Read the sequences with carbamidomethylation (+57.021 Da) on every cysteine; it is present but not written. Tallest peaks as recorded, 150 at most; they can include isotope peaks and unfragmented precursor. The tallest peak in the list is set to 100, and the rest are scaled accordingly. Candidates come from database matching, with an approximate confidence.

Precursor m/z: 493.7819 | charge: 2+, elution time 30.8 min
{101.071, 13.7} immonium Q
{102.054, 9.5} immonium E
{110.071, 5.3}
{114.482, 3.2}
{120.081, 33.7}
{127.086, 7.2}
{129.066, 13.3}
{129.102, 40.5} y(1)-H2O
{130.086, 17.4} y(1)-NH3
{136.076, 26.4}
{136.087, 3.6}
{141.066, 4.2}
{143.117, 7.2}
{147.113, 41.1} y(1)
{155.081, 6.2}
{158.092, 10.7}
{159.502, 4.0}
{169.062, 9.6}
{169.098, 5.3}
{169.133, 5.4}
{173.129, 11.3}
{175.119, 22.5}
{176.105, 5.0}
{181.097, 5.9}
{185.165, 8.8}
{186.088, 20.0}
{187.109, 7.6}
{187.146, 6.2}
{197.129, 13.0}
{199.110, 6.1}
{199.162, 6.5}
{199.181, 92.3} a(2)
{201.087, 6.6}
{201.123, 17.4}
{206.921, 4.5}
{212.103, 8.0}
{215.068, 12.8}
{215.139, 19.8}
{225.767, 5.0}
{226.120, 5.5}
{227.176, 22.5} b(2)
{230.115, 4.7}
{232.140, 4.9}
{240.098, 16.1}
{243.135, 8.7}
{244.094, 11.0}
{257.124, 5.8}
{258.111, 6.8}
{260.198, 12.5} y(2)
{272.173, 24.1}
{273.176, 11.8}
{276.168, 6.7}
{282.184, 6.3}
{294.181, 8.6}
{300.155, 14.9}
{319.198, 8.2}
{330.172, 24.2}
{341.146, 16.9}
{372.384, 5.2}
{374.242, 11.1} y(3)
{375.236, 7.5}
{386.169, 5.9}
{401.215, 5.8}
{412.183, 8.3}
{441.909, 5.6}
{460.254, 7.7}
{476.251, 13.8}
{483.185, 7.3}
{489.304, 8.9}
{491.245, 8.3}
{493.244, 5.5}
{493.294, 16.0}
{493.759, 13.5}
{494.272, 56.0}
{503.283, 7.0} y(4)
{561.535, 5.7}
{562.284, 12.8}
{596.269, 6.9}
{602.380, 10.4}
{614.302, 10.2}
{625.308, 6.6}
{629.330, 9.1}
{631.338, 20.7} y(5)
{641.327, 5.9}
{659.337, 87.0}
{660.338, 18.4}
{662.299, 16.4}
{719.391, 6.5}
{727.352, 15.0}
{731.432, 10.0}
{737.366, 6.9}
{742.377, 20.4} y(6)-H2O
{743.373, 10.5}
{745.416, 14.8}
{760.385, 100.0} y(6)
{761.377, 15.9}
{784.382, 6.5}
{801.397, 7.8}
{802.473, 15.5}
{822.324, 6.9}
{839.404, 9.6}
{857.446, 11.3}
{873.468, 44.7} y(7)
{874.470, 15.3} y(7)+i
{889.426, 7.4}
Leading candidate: LLEQENLK 99%
Modified residues: none
Share of listed intensity explained: 31%
Cleavages seen: 7 of 7
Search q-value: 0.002
Observed mass: 985.549 Da
Order not fixed by the main ion series: none

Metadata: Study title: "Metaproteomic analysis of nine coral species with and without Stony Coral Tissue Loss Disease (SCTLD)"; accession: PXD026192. Sample details: organism: Diploria labyrinthiformis; material: coral nubbin (tissue with skeleton). Digestion of the proteins employed trypsin. Spectra were acquired on Orbitrap Fusion Lumos.